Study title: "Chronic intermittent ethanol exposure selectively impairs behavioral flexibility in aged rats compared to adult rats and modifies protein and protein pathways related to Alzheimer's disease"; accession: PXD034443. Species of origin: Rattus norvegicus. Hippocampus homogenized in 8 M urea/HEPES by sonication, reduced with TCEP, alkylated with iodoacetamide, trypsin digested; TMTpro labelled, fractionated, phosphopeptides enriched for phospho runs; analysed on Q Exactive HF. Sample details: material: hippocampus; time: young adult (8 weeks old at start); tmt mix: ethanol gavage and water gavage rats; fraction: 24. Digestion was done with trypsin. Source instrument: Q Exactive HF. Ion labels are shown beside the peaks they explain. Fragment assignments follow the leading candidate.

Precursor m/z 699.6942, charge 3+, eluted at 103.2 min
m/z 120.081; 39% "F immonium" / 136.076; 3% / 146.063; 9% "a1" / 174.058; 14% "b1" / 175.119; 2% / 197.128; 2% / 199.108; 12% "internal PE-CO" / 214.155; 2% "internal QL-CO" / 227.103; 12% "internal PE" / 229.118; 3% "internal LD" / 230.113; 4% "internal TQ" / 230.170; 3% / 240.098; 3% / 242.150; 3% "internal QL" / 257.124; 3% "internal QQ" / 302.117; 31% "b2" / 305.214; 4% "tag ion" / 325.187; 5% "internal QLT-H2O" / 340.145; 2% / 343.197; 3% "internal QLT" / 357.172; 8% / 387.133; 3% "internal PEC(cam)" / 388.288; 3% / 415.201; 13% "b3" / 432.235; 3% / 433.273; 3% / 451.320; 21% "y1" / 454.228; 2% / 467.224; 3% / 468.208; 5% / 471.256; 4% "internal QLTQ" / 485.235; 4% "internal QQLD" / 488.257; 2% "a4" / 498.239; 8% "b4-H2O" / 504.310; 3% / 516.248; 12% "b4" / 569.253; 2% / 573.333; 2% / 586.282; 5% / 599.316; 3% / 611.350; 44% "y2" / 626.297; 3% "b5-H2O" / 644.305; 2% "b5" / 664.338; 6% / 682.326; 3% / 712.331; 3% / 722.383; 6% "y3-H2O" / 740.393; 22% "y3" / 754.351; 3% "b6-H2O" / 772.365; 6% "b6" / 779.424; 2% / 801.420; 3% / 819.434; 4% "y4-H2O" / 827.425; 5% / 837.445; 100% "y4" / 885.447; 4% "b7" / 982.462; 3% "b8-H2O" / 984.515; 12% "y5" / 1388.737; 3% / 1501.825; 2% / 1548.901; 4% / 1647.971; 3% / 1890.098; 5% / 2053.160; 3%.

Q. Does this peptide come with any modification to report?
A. Yes. Reportable: acetylation on the N-terminus, carbamidomethylation on C13 and a TMTpro tag on K14.

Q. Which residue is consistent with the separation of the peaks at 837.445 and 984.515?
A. gap=147.070; residue=phenylalanine (F); residue mass=147.068

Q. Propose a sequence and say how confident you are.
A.
1. (ac)-MQLTQQLDLFPEC(cam)K(tmtpro), 99%